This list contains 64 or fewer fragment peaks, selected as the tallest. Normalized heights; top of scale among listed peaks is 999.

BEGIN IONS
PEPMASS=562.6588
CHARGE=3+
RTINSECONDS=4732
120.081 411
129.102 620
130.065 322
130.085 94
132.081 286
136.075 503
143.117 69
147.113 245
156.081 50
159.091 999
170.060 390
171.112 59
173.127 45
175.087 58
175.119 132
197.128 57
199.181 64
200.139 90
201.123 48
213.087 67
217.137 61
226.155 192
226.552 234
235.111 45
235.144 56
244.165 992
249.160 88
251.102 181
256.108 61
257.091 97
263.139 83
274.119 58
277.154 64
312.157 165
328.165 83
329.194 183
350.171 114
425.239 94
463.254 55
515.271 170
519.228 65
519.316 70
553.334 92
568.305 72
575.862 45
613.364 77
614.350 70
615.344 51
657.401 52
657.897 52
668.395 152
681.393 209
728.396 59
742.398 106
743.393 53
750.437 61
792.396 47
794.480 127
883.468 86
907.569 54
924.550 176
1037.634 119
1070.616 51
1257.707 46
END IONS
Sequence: WSVYLLGAKPDVIPK 99%
PTMs: none; Molecular formula: C82H128N18O20; Calculated mass: 1684.9552 Da; Intensity explained: 52%; Bond coverage: 9 of 14; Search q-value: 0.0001; Source protein: Teichoic acid biosynthesis protein (Ferpe_2051, H9UF04); Protein positions: 102-116; Protein's organism: Fervidobacterium pennivorans; Precursor neutral mass: 1684.955 Da; Residues whose order the peaks leave open: G7-K9, P10-I13
Labelled peaks: Imm-W = 159.091 | y2 = 244.165 | y1-H2O = 129.102 | Imm-Y = 136.075 | y1 = 147.113 | y2-H2O = 226.155 | y9 = 924.550 | PDV internal = 312.157 | y6 = 668.395 | y10 = 1037.634 | SVY internal = 350.171 | y1-NH3 = 130.085 | PDVI internal = 425.239 | y5-H2O = 553.334 | y10++ = 519.316 | y14++ = 750.437 | b2-H2O = 256.108 | b2 = 274.119 | SVYL internal = 463.254 | y12++ iso1 = 657.897 | y12++ = 657.401 | y11++ = 575.862

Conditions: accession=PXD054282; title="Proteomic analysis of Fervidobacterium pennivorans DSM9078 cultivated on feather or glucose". The sample under study is from Fervidobacterium pennivorans DSM 9078. Conditions of this sample: strain: DSM 9078; genome: CP003260. Digestion was done with trypsin. MS used: Orbitrap Exploris 480.